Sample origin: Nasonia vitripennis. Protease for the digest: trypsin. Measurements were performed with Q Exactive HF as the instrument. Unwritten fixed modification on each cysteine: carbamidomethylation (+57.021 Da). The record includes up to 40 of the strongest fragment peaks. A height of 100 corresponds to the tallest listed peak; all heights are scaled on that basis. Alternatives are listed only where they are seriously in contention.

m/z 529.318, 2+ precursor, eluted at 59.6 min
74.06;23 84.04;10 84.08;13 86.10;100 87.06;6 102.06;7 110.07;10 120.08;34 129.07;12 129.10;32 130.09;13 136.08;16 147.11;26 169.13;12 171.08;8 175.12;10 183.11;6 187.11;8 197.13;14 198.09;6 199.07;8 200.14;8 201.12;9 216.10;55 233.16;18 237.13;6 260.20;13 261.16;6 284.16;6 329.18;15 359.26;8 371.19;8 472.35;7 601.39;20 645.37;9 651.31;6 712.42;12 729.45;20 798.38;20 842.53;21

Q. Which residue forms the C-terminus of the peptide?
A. Lysine (K).

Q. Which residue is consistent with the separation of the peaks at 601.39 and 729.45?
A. The separation is 128.06, consistent with glutamine (Q) at residue mass 128.06.

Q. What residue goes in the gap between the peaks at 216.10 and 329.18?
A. For a gap of 113.08, the match is leucine or isoleucine (L/I), with residue mass 113.08.

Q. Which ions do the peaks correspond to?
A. 147.11 -> y1 +K; 260.20 -> y2 +L; 359.26 -> y3 +V; 472.35 -> y4 +L; 601.39 -> y5 +E; 729.45 -> y6 +Q; 842.53 -> y7 +L; 216.10 -> b2 +TN; 329.18 -> b3 +L; 129.10 -> y1-H2O; 130.09 -> y1-NH3; 712.42 -> y6-NH3; 198.09 -> b2-H2O; 199.07 -> b2-NH3; 74.06 -> a1; 371.19 -> internal LQE; 84.04 -> E-H2O immonium; 84.08 -> K-NH3 immonium; 86.10 -> L/I immonium; 87.06 -> N immonium; 102.06 -> E immonium

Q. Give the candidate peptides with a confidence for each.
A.
* TNLQELVLK (99%)

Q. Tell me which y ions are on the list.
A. y1, y2, y3, y4, y5, y6 and y7.

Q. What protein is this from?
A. Importin subunit alpha (A0A7M7Q0I1), residues 74 to 82; number of other genes with the same peptide: 1.